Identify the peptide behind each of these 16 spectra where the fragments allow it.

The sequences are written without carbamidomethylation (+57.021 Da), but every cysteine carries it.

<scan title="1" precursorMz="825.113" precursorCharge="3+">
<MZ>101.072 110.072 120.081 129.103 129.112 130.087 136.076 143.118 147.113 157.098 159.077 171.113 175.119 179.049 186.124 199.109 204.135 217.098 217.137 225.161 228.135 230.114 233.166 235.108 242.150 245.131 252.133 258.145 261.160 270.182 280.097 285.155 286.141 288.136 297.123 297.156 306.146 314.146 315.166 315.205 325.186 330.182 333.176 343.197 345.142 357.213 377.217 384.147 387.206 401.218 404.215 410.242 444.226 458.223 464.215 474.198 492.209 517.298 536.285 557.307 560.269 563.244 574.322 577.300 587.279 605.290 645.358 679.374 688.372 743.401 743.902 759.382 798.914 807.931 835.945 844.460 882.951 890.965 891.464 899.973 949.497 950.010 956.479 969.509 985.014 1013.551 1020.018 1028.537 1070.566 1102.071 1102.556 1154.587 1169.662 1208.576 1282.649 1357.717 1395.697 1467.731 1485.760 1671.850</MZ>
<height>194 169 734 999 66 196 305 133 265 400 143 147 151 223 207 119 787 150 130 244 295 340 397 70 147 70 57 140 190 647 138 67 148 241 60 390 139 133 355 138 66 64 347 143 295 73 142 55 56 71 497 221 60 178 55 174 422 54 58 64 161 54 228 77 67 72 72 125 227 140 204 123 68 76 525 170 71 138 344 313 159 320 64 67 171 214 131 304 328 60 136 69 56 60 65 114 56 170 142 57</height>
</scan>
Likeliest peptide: unassigned

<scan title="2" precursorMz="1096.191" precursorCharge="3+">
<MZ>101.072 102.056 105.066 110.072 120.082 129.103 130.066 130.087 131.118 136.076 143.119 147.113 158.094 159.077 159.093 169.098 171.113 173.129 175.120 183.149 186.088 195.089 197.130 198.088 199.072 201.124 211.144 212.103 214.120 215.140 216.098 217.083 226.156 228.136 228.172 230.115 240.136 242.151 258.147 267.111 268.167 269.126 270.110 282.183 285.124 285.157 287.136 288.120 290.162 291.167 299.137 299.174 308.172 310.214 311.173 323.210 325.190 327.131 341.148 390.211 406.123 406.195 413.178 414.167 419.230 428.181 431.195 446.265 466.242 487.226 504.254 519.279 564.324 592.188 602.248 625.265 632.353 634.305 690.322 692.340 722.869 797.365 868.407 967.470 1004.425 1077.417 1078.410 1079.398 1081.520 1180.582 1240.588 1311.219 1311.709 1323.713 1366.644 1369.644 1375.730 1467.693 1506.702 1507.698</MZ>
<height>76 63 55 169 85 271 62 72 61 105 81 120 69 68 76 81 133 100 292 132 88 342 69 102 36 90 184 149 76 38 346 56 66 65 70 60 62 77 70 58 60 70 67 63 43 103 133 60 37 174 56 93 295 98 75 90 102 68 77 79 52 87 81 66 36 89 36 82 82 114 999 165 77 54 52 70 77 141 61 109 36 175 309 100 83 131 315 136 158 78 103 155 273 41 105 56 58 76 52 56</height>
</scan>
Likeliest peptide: no reliable match

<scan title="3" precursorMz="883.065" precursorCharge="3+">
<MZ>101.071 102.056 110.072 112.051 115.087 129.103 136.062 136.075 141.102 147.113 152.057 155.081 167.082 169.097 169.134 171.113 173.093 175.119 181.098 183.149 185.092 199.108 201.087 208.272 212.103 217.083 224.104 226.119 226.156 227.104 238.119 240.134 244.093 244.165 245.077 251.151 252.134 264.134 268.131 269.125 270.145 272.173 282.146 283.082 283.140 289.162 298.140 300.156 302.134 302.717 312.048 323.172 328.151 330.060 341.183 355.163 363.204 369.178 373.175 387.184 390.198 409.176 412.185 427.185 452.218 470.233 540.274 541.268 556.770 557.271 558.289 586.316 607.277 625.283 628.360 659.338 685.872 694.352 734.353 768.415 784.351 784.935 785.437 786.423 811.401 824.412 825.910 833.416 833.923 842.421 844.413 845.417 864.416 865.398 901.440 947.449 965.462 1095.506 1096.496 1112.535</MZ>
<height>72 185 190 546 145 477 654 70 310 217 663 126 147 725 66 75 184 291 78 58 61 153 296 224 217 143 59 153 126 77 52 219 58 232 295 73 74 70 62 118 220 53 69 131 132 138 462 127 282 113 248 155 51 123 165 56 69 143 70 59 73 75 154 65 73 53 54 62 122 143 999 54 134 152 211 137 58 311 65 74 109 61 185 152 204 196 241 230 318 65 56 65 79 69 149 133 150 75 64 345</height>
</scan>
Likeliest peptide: unidentified

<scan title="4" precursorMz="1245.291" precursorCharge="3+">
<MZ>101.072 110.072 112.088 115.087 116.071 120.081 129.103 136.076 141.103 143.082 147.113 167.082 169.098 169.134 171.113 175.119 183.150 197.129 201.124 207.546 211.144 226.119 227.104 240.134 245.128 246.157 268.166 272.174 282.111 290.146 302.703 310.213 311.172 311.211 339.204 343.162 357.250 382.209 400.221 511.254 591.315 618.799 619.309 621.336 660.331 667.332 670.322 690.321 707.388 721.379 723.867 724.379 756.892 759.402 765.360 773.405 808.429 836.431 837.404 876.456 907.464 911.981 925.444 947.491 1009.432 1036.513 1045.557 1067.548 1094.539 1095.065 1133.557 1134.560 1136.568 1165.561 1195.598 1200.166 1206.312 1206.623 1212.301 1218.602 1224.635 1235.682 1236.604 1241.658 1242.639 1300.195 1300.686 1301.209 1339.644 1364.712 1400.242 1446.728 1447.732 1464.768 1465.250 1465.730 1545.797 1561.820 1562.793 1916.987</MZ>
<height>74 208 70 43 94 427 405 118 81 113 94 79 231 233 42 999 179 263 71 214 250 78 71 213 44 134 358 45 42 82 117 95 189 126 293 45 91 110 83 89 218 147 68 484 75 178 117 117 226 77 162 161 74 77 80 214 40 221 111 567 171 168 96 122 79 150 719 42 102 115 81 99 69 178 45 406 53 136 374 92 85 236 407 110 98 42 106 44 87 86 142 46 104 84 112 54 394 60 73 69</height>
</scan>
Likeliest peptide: unidentified

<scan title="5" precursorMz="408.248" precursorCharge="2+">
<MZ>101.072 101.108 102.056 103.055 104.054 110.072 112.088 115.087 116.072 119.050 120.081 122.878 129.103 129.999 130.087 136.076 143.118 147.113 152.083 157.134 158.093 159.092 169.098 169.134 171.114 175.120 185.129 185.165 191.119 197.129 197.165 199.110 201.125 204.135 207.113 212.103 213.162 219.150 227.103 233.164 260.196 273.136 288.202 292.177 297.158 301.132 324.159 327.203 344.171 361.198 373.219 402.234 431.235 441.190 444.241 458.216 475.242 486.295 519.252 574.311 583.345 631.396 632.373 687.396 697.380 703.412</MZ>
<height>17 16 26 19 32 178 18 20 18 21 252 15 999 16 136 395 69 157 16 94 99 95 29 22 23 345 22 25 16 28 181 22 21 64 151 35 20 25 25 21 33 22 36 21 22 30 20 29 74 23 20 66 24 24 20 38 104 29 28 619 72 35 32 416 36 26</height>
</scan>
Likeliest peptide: no peptide assigned

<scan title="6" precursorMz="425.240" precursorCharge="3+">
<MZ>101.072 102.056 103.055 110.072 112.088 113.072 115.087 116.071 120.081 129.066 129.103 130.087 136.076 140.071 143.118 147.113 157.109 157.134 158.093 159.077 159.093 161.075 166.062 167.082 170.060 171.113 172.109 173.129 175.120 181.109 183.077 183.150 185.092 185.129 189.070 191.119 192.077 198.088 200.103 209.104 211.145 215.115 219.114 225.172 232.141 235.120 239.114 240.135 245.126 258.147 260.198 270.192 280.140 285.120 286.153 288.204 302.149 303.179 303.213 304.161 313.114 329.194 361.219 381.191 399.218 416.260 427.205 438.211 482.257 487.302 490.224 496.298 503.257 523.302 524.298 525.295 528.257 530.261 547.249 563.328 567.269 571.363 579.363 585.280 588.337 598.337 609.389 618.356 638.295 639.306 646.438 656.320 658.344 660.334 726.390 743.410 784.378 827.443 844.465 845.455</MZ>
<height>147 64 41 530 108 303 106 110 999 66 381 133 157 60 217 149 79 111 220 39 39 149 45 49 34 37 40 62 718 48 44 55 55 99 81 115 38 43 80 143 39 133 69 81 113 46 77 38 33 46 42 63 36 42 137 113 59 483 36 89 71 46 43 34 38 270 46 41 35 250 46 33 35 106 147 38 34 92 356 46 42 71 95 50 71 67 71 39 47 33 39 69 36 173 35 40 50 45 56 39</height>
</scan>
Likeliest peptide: RGPVGGINPPPGR
ID confidence: possible, 45%
Lower-ranked matches: none
Peak annotations: 175.120 [y1] | 232.141 [y2] | 329.194 [y3] | 523.302 [y5] | 524.298 [b6] | 157.109 [y1-H2O] | 158.093 [y1-NH3] | 215.115 [y2-NH3] | 112.088 [immonium R-NH3]

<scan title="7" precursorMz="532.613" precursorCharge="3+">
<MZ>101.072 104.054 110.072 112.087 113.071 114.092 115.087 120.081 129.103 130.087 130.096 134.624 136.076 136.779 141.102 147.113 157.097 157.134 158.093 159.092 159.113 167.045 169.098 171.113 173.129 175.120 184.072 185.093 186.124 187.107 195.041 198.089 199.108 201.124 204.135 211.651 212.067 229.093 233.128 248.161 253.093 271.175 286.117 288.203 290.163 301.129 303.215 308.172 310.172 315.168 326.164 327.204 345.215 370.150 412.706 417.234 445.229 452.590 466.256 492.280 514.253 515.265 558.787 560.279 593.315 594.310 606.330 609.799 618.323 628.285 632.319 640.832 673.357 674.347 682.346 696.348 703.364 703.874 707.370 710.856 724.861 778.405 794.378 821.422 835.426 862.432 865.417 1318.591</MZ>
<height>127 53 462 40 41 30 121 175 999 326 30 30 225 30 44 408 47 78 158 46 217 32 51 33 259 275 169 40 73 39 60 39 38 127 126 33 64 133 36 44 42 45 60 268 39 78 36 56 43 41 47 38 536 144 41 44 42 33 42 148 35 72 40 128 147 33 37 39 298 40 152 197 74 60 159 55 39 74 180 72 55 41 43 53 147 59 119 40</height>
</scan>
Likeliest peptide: unidentified

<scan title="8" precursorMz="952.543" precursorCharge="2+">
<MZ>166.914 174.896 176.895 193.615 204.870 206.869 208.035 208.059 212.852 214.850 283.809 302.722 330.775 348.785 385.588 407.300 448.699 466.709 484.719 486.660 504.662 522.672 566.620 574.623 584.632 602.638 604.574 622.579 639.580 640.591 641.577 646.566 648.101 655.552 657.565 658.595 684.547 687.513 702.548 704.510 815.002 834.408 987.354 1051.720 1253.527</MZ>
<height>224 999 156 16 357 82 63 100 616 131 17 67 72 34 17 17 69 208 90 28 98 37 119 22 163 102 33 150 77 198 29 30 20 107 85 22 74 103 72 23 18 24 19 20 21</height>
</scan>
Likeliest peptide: not identified

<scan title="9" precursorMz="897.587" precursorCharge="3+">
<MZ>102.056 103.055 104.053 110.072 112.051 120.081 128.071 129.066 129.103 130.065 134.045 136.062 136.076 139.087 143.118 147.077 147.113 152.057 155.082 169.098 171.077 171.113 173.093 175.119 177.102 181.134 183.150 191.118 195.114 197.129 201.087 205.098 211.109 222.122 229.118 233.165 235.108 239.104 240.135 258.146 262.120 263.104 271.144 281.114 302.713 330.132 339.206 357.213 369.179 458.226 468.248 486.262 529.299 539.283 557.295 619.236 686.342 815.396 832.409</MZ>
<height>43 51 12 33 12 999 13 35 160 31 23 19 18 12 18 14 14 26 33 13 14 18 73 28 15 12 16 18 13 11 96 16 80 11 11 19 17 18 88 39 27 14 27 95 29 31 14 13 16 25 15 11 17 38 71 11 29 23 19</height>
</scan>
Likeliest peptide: no confident match

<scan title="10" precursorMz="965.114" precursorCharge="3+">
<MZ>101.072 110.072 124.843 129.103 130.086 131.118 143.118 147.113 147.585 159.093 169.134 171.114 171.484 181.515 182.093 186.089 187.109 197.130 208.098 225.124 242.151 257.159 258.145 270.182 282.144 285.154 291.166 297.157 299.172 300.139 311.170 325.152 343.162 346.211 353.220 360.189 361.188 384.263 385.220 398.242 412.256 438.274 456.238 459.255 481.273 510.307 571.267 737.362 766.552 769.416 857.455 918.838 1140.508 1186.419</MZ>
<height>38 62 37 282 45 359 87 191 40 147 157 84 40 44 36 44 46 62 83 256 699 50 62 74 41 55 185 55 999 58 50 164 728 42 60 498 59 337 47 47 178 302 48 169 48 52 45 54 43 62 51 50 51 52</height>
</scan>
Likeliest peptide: no reliable match

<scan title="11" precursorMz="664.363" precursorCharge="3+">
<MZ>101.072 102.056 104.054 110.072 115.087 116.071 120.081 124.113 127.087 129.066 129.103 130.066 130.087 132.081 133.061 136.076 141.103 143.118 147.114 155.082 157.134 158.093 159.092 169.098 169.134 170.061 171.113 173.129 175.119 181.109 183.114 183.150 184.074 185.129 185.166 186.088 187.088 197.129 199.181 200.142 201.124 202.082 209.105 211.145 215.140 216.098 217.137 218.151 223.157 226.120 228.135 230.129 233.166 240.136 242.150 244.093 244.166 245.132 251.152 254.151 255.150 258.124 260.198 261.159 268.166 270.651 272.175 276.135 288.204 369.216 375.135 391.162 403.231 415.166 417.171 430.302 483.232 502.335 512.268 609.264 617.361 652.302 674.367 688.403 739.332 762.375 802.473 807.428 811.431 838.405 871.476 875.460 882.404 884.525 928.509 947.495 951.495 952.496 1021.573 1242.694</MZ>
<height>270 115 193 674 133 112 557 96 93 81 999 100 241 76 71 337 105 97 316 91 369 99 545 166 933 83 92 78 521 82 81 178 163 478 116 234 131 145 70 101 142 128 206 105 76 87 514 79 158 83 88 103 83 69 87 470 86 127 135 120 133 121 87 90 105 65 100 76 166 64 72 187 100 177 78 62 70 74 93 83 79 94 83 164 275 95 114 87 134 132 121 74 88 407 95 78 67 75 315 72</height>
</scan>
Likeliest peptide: no reliable match

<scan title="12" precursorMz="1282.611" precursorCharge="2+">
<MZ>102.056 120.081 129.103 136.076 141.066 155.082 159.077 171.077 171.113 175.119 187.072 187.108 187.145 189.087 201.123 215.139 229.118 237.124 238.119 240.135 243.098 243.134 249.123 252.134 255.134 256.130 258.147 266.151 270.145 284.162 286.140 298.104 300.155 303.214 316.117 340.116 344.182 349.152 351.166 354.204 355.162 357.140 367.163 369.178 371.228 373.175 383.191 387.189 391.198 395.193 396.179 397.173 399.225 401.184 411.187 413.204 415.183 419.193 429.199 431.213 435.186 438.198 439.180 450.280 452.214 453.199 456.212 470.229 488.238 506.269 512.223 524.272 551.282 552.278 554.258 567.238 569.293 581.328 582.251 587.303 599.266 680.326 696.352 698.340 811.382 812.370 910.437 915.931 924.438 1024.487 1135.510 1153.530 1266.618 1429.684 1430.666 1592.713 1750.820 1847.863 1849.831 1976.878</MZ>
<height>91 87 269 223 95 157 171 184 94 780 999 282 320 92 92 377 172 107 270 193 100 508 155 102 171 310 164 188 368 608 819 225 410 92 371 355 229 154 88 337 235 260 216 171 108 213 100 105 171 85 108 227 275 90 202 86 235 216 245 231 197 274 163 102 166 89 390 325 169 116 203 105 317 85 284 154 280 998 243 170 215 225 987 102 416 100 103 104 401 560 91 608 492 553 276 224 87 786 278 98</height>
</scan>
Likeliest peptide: unidentified

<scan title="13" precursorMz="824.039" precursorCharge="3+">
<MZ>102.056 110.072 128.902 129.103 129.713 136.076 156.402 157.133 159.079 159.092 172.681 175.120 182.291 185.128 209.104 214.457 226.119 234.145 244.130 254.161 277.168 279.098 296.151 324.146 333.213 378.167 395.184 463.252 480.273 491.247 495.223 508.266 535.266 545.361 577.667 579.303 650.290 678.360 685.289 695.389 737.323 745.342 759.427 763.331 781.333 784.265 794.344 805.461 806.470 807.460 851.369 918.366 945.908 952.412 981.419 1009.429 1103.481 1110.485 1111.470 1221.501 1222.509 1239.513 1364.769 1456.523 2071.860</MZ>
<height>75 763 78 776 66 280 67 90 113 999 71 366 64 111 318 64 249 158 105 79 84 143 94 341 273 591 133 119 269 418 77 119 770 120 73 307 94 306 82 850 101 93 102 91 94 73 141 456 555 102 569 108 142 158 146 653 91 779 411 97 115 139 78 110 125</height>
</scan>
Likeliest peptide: not identified

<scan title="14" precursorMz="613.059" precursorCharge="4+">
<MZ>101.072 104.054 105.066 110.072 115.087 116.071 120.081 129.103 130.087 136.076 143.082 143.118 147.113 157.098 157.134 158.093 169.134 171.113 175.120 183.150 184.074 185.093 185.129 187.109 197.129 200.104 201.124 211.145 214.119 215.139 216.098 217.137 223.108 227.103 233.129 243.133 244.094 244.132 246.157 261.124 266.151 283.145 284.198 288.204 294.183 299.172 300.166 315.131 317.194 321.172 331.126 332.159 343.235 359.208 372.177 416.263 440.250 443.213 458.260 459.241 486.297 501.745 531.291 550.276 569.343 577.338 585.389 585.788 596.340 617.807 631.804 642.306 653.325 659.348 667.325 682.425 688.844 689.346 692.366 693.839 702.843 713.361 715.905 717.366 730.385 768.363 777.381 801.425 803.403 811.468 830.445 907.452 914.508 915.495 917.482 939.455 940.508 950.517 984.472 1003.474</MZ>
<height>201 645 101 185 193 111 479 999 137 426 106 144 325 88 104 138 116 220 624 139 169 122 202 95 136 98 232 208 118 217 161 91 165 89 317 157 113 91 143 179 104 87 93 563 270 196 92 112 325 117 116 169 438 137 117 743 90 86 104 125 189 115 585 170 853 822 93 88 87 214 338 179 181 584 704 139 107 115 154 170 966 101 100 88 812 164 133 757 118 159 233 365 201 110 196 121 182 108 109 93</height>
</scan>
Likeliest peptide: no reliable match

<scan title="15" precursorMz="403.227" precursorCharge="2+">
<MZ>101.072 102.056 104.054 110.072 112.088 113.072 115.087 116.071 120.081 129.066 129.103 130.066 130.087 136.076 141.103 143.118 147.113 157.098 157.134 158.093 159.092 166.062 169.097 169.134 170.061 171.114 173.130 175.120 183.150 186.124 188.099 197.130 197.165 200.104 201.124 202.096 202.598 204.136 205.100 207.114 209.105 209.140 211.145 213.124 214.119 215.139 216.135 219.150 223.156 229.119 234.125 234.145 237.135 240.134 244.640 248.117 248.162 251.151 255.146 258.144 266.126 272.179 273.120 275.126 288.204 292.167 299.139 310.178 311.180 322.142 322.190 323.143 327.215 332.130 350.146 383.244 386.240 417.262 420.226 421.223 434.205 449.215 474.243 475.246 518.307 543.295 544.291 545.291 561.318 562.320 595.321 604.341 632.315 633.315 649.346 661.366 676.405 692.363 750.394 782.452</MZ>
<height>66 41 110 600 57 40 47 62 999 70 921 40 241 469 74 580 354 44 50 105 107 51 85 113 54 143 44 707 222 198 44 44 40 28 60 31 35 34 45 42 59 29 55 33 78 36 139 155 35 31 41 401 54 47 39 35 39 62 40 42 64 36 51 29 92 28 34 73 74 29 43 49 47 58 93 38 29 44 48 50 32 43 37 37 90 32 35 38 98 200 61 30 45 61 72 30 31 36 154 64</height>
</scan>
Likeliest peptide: no peptide assigned

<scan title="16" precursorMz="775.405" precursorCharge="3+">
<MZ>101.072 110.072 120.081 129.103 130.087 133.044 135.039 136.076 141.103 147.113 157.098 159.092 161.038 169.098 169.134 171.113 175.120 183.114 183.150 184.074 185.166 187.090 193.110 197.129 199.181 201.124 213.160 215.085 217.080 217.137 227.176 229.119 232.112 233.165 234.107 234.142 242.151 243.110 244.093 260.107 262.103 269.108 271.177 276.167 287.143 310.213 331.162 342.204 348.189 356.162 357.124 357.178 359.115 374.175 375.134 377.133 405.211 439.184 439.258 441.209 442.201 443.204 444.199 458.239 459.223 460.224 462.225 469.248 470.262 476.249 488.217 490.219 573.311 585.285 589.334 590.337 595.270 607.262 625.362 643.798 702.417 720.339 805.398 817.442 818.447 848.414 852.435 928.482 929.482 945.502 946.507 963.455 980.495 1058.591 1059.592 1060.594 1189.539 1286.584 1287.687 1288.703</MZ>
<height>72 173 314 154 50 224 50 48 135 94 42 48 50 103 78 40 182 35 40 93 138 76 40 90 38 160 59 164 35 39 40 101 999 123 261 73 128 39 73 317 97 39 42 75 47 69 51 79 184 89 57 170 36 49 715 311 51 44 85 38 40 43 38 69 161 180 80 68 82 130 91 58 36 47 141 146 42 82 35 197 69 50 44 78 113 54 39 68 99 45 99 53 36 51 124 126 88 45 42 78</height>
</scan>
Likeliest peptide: not identified

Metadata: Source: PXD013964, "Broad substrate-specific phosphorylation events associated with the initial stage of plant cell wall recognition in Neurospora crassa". Organism of origin: Neurospora crassa. Protein digestion was performed with trypsin. Analysis was carried out on Q Exactive.